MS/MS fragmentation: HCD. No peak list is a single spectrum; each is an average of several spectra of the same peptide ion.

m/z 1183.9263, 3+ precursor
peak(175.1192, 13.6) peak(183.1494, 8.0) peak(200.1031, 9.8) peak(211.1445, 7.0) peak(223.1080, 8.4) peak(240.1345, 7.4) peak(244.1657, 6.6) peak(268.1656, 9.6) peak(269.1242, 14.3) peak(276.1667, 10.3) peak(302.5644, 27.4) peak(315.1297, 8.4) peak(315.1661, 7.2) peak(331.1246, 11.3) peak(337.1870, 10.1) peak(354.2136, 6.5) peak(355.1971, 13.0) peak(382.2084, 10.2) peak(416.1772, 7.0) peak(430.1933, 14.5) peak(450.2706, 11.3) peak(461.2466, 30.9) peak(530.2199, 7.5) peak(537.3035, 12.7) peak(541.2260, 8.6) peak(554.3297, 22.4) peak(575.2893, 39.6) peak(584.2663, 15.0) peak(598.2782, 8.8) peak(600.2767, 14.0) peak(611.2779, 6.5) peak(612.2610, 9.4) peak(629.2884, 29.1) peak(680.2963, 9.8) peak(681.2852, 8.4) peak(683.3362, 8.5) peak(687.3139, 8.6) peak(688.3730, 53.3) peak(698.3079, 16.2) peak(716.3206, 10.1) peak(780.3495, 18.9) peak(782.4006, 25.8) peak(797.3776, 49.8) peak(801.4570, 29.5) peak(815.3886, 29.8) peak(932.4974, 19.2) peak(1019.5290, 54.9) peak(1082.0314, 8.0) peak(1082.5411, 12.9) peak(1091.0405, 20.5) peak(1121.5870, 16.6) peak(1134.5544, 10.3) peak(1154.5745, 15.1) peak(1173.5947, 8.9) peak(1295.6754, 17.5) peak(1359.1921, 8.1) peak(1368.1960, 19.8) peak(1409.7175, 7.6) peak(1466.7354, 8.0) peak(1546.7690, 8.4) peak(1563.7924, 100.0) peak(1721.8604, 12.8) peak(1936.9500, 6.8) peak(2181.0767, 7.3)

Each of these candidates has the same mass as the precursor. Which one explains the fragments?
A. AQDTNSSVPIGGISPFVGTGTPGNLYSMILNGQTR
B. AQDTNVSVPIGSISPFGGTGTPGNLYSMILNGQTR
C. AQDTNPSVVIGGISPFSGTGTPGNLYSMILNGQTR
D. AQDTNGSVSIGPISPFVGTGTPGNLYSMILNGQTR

Answer: B, AQDTNVSVPIGSISPFGGTGTPGNLYSMILNGQTR.

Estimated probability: 0.99
Assigned peaks: y1 = 175.12, internal PI-CO = 183.15, b2 = 200.10, internal PI = 211.14, internal PIG = 268.17, internal PGN = 269.12, y2 = 276.17, b3 = 315.13, internal TNV = 315.17, internal DTN = 331.12, internal PIGS = 355.20, internal PGNL = 382.21, b4 = 416.18, internal DTNV = 430.19, y4 = 461.25, b5 = 530.22, y5 = 575.29, b6-H2O = 611.28, b6-NH3 = 612.26, b6 = 629.29, y6 = 688.37, b7-H2O = 698.31, b7 = 716.32, y14++ = 782.40, b8-H2O = 797.38, y7 = 801.46, b8 = 815.39, y8 = 932.50, y9 = 1019.53, y21-H2O++ = 1082.03, b11 = 1082.54, y21++ = 1091.04, y22++ = 1134.55, y11 = 1295.68, y27-H2O++ = 1359.19, y27++ = 1368.20, y12 = 1409.72, b15 = 1466.74, y14-NH3 = 1546.77, y14 = 1563.79, y16 = 1721.86, y19 = 1936.95, y21 = 2181.08